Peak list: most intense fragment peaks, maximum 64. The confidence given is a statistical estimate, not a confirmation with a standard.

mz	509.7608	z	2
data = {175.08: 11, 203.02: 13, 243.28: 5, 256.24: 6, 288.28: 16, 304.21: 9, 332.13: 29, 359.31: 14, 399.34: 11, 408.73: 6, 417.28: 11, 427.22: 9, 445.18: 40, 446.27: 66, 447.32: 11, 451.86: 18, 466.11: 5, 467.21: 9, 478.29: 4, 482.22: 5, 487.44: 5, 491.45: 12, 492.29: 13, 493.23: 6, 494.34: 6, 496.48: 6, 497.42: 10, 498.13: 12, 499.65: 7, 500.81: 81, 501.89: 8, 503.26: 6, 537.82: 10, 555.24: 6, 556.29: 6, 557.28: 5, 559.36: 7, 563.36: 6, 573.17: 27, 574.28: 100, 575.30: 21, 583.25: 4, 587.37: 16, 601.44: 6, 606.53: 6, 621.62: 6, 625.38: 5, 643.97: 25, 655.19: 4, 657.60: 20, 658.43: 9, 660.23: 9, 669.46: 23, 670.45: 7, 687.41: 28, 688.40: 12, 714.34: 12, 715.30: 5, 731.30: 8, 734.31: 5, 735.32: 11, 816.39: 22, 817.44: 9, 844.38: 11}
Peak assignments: 288.28 [y2 +LR], 359.31 [y3 +A], 446.27 [y4 +S], 574.28 [y5 +Q], 687.41 [y6 +I], 816.39 [y7 +E], 408.73 [y7^2], 203.02 [b2 +SD], 332.13 [b3 +E], 445.18 [b4 +I], 573.17 [b5 +Q], 660.23 [b6 +S], 731.30 [b7 +A], 844.38 [b8 +L], 427.22 [b4-H2O], 555.24 [b5-H2O], 714.34 [b7-NH3], 304.21 [a3], 175.08 [y1 or a2], 500.81 [precursor-H2O^2], 447.32 [y4+i], 575.30 [y5+i], 688.40 [y6+i], 715.30 [b7-NH3+i], 817.44 [y7+i]
Proposed peptide: SDEIQSALR (prob. 99%)
Mods: none
Precursor mass error: -2.0 ppm
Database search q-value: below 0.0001
Precursor neutral mass: 1017.507 Da
Order not shown by the fragments: S1-D2

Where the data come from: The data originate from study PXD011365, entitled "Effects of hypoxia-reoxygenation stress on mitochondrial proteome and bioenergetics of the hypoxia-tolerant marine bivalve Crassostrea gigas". The sample under study is from Magallana gigas. The sample: material: gill mitochondria; extract: phosphoprotein-enriched mitochondrial proteins. Proteins were cut into peptides with trypsin. Fragments were measured at unit resolution, so match them within 0.5 m/z.